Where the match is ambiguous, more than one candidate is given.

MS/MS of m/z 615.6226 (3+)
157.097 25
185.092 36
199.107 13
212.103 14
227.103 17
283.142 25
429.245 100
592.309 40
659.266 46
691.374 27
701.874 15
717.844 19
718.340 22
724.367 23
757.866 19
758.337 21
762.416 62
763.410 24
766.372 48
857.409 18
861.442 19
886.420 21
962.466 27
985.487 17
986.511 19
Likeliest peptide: SPEPGQTWTHEVFSSR (90%)
Precursor mass error: -1.6 ppm
Bond coverage: 5 of 15
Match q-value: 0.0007
Precursor neutral mass: 1843.846 Da
Ions assigned: 157.097 [a2], 185.092 [b2], 283.142 [PGQ internal], 717.844 [y12++], 718.340 [y12++ 13C], 724.367 [y6], 757.866 [y13-NH3++], 766.372 [y13++], 962.466 [y8]

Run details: The sample under study is from Mus musculus. Proteolytic enzyme: trypsin. Fragmentation: HCD; instrument: Orbitrap Exploris 480.